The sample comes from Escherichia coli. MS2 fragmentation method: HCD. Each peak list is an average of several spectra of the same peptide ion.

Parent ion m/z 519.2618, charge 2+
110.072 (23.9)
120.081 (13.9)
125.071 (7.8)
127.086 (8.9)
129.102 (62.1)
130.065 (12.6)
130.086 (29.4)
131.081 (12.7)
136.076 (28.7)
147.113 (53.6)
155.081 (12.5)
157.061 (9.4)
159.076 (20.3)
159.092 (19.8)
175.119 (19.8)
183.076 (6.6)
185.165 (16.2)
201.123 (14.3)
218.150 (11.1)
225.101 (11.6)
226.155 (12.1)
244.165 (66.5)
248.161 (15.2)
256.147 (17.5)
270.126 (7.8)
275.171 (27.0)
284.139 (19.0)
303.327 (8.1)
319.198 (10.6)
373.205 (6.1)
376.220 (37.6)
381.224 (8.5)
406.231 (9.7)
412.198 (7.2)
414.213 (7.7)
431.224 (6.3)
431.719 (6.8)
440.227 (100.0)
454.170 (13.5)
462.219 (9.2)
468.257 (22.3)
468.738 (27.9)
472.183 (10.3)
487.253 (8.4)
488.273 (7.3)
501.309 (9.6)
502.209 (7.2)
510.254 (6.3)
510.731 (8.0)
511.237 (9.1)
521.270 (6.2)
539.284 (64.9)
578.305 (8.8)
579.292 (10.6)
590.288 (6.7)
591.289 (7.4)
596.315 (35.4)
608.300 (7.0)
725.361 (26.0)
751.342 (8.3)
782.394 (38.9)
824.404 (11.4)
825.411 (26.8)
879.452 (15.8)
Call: TGPWQSHPK
Probability: 99%
Monoisotopic mass: 1036.5090 Da
Matched intensity: 56%
Backbone bonds with an ion: 8 of 8
Order not shown by the fragments: none
Fragment assignments:
y7^2 440.227
y2 244.165
y1-18 129.102
y1 147.113
y6 782.394
y5 596.315
y1-17 130.086
y8^2 468.738
imm H 110.072
y4 468.257
b2 159.076
imm W 159.092
int. PW 284.139
int. PW-28 256.147
y7 879.452
a2 131.081
int. GP 155.081
y2-18 226.155
int. SH 225.101
y5-17 579.292
int. GP-28 127.086
y5-18 578.305
y3 381.224
int. PWQ 412.198
y7-18^2 13C 431.719
y7-18^2 431.224
precursor-18^2 510.254